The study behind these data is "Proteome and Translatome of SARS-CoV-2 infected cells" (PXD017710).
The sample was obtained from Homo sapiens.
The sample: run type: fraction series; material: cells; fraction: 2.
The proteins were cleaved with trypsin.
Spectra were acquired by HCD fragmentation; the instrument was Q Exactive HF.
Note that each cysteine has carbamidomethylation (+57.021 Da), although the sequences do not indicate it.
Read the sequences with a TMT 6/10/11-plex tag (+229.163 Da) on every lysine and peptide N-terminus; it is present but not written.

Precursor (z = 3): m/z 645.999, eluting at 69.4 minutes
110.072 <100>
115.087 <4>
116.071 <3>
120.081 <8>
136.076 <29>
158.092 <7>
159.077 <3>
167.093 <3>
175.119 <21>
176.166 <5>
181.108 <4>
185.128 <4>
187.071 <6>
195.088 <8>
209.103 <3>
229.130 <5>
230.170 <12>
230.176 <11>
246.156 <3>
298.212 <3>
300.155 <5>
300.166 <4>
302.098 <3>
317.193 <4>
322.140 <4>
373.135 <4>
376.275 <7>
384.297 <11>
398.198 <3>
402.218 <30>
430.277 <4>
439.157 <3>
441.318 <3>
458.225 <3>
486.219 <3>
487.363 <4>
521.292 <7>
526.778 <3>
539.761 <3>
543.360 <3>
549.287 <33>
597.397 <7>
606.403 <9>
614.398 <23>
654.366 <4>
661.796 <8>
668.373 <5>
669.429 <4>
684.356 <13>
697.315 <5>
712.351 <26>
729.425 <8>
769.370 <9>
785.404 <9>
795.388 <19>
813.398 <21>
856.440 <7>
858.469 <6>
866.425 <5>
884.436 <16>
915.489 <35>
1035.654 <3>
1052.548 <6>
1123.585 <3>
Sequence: GDFYTAHGEDALLAAR (prob. 0.99)
Modified residues: only the fixed ones | Chemical formula: C83[13C]4H131N22[15N]O27 | Monoisotopic mass: 1934.9689 Da | Share of listed intensity explained: 84% | Backbone bonds with an ion: 14 of 15 | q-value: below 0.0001 | Protein: DNA mismatch repair protein Msh2 (MSH2, P43246) | Location: 40-55 | Neutral mass: 1934.975 Da
Peak annotations: immonium H (110.072), immonium F (120.081), immonium Y (136.076), y1-NH3 (158.092), GE-CO internal (159.077), HG-CO internal (167.093), y1 (175.119), AH-CO internal (181.108), AL internal (185.128), GE internal (187.071), HG internal (195.088), AH internal (209.103), y2-NH3 (229.130), whole tag (230.170), y2 (246.156), ALL internal (298.212), DAL internal (300.155), y3-NH3 (300.166), GED internal (302.098), y3 (317.193), GEDA internal (373.135), b2 (402.218), y4 (430.277), HGED internal (439.157), a3 (521.292), y10++ (526.778), b8++ (539.761), y5 (543.360), b3 (549.287), y6 (614.398), b10++ (661.796), a4 (684.356), b11++ (697.315), b4 (712.351), y7 (729.425), a5 (785.404), b5-H2O (795.388), b5 (813.398), a6 (856.440), y8 (858.469), b6-H2O (866.425), b6 (884.436), y9 (915.489), y10 (1052.548), y11 (1123.585)